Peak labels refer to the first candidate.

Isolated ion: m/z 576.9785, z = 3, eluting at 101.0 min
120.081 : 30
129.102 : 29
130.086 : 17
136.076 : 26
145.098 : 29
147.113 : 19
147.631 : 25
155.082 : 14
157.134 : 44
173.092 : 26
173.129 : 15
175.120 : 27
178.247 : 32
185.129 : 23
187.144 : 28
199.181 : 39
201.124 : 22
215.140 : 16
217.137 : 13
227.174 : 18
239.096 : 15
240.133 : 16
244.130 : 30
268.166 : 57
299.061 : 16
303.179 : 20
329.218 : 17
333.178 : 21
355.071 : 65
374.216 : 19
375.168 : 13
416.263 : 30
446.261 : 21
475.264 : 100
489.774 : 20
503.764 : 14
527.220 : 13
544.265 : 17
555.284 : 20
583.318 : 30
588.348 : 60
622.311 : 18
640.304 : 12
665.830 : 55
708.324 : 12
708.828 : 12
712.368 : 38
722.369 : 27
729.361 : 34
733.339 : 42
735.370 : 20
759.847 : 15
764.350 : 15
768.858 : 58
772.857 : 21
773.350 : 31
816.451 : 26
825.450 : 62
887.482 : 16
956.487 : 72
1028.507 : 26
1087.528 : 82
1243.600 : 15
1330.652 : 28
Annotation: 147.113 is y1 +K | 333.178 is y3 +GE | 446.261 is y4 +L | 583.318 is y5 +H | 712.368 is y6 +E | 825.450 is y7 +L | 956.487 is y8 +M | 1087.528 is y9 +M | 544.265 is y9(2+) | 1243.600 is y11 +GV | 622.311 is y11(2+) | 1330.652 is y12 +S | 665.830 is y12(2+) | 722.369 is y13(2+) +L | 173.092 is b2 +AT | 129.102 is y1-H2O | 130.086 is y1-NH3 | 155.082 is b2-H2O | 268.166 is b3-H2O | 145.098 is a2 | 244.130 is internal SGV | 375.168 is internal SGVM
Best match: ATILSGVMMLEHLGEK
Chance of being right: 90%
Close rivals: none found
PTMs: none
Calculated mass: 1727.8950 Da
Precursor error: +10.8 ppm
Matched intensity: 39%
Bond coverage: 12 of 15
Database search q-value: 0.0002
Neutral mass: 1727.914 Da

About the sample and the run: The sample analysed here came from Moorella thermoacetica ATCC 39073. Proteomics of the Moorella thermoacetica-CdS photosynthetic biohybrid system, aiming to clarify electron transport, CO2 fixation and energy production. Experimental condition: strain: ATCC 39073. Proteins were subjected to digestion with trypsin. MS/MS on Orbitrap Fusion Lumos, fragmentation by HCD.